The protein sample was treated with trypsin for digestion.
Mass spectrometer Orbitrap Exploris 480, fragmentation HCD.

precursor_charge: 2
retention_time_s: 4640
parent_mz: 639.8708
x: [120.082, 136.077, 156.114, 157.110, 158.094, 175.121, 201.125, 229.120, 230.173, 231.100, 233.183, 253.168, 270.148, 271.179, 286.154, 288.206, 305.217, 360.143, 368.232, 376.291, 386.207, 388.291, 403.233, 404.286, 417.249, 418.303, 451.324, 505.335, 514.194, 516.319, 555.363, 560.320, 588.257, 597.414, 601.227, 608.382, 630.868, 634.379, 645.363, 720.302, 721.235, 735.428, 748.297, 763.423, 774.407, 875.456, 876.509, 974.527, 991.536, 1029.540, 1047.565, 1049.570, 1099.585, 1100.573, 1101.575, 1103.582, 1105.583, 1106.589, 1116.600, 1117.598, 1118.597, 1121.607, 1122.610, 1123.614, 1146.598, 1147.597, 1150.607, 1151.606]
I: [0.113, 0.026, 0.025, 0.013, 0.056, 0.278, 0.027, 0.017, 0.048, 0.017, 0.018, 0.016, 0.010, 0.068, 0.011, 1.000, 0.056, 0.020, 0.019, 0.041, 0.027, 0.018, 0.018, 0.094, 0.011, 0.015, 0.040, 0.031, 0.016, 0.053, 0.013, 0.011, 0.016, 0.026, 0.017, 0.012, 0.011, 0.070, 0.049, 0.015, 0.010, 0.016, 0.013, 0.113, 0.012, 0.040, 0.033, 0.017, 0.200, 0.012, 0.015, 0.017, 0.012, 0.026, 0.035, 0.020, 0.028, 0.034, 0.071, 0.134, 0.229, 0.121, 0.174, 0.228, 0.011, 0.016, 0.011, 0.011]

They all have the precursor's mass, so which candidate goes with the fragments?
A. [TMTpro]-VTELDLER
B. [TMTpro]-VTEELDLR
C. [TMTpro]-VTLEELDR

Final answer: B, [TMTpro]-VTEELDLR.

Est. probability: 0.99
Fragment annotation: 175.121: y1 | 288.206: y2 | 403.233: y3 | 516.319: y4 | 645.363: y5 | 774.407: y6 | 875.456: y7 | 404.286: b1 | 505.335: b2 | 634.379: b3 | 763.423: b4 | 876.509: b5 | 991.536: b6 | 157.110: y1-H2O | 158.094: y1-NH3 | 271.179: y2-NH3 | 386.207: y3-NH3 | 376.291: a1 | 735.428: a4 | 630.868: p-H2O 2+ | 201.125: int. LD-CO | 229.120: int. LD | 231.100: int. TE | 360.143: int. TEE | 305.217: tag ion